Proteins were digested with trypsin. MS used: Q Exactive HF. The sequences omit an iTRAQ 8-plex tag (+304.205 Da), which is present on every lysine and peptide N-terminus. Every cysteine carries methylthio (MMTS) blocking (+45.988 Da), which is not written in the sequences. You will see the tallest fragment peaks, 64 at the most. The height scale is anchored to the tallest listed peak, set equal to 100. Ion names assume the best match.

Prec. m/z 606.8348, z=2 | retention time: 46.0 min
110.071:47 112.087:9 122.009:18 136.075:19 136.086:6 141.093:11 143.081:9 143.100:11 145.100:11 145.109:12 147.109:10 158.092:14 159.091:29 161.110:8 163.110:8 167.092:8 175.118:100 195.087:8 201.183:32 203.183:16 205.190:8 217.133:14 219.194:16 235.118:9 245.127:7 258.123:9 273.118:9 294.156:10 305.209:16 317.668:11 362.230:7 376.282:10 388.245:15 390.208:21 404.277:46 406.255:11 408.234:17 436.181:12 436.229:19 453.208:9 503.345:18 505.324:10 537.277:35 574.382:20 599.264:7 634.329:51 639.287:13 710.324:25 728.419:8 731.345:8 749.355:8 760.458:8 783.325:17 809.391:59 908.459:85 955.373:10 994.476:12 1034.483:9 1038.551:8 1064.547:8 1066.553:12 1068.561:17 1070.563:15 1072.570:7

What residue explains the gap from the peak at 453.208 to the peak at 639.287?
That is a gap of 186.079, so it matches tryptophan (W) (residue mass 186.079).

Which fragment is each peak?
y1 175.118; y3 453.208; y4 639.287; y5 710.324; y6 809.391; b1 404.277; b2 503.345; b3 574.382; b4 760.458; b6 1038.551; y1-NH3 158.092; y2-NH3 273.118; y3-NH3 436.181; a1 376.282; Imm-R-NH3 112.087; Imm-Y 136.075; Imm-W 159.091; whole tag 305.209

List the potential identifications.
VVAWYDR
Confidence: 99%

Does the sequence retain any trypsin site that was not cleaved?
Zero.

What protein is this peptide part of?
Rieske domain-containing protein (LOC123150165, A0A3B6RE95), residues 153 to 159; the same sequence is also encoded elsewhere (other genes: 10).

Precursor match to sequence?
Calculation gives m/z 606.8376, hence an error of -4.5 ppm.

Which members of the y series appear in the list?
y1, y3, y4, y5 and y6.